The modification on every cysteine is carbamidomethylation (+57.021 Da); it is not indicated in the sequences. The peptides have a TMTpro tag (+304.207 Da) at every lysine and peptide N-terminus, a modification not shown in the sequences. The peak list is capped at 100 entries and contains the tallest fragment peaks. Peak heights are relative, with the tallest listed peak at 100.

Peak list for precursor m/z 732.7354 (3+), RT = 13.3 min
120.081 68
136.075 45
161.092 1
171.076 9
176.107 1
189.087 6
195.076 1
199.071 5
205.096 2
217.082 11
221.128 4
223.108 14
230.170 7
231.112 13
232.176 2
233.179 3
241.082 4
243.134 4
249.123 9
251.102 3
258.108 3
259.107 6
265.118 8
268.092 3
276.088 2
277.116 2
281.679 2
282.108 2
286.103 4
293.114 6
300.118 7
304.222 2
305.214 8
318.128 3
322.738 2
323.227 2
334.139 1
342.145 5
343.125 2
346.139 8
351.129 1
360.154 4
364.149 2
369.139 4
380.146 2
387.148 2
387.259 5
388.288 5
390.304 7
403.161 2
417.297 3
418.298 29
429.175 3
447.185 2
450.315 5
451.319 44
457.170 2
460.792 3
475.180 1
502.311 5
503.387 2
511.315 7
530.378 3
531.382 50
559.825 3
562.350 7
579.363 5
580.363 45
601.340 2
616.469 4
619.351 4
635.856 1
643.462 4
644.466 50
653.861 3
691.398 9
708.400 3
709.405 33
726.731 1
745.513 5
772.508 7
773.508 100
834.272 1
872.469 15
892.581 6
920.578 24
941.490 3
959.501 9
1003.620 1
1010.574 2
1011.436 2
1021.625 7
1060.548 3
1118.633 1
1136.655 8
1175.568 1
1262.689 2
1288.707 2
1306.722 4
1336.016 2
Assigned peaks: {"451.319": "y1", "580.363": "y2", "709.405": "y3", "872.469": "y4", "959.501": "y5", "1060.548": "y6", "1175.568": "y7", "418.298": "b1", "531.382": "b2", "644.466": "b3", "773.508": "b4", "920.578": "b5", "1021.625": "b6", "1136.655": "b7", "562.350": "y2-H2O", "281.679": "y2-H2O²⁺", "691.398": "y3-H2O", "941.490": "y5-H2O", "1003.620": "b6-H2O", "1118.633": "b7-H2O", "1306.722": "b9-H2O", "390.304": "a1", "503.387": "a2", "616.469": "a3", "745.513": "a4", "892.581": "a5", "726.731": "precursor-H2O³⁺", "161.092": "int(TS-CO)", "171.076": "int(TS-H2O)", "189.087": "int(TS)", "199.071": "int(TD-H2O)", "217.082": "int(TD)", "221.128": "int(FT-CO)", "223.108": "int(SY-CO)", "231.112": "int(FT-H2O)", "243.134": "int(LE)", "249.123": "int(FT)", "251.102": "int(SY)", "259.107": "int(EF-H2O)", "265.118": "int(YE-CO)", "277.116": "int(EF)", "293.114": "int(YE)", "300.118": "int(TDT-H2O)", "318.128": "int(TDT)", "346.139": "int(FTD-H2O)", "364.149": "int(FTD)", "380.146": "int(SYE)", "120.081": "immonium F", "136.075": "immonium Y", "305.214": "whole tag"}
Assignment: LLLEFTDTSYEEK
Estimated confidence: almost certain
Could also be: none in contention
Formula: C88[13C]14H160N16[15N]4O32
Mass error: -0.7 ppm
Cleavages seen: 12 of 12
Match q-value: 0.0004

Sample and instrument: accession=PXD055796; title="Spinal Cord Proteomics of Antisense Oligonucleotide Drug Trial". Origin (species): Homo sapiens. For digestion, trypsin was used. Acquisition details: instrument Orbitrap Astral, fragmentation HCD.